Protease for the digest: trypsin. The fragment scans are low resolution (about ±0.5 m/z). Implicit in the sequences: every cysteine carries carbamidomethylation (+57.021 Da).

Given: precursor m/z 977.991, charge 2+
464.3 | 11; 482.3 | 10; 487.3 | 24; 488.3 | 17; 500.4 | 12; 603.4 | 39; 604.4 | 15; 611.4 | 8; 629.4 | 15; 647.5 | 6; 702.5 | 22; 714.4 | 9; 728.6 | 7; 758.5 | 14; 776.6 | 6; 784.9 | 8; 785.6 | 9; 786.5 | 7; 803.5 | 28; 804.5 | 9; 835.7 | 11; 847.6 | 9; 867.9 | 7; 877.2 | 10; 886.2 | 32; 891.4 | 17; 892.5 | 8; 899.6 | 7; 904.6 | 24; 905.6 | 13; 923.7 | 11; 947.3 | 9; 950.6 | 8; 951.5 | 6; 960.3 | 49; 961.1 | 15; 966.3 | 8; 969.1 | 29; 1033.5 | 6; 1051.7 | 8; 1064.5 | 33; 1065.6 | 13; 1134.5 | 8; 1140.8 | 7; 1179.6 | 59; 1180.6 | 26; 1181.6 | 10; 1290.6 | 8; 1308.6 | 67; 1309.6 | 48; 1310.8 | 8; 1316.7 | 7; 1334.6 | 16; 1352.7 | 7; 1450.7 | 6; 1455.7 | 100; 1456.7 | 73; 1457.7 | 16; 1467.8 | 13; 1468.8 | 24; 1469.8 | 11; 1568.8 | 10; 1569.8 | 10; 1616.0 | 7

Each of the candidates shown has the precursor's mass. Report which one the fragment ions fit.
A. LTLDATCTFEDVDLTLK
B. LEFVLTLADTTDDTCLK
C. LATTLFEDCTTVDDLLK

Option: C; peptide: LATTLFEDCTTVDDLLK. For the b and y ions, the match counts are 2 for A, 0 for B and 21 for C.

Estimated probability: 0.99
Peak labels: y4 (488.3); y5 (603.4); y6 (702.5); y7 (803.5); y8 (904.6); y9 (1064.5); y10 (1179.6); y11 (1308.6); y12 (1455.7); y12++ (728.6); y13 (1568.8); y13++ (784.9); y14++ (835.7); y15++ (886.2); b5 (500.4); b6 (647.5); b7 (776.6); b8 (891.4); b9 (1051.7); b12 (1352.7); b13 (1467.8); y11-H2O (1290.6); b5-H2O (482.3); b6-H2O (629.4); b7-H2O (758.5); b9-H2O (1033.5); b10-H2O (1134.5); b12-H2O (1334.6); b13-NH3 (1450.7); precursor-H2O++ (969.1); y5 isotope (604.4); y7 isotope (804.5); b8 isotope (892.5); y8 isotope (905.6); y9 isotope (1065.6); y10 isotope (1180.6); y11 isotope (1309.6); y12 isotope (1456.7); y13 isotope (1569.8)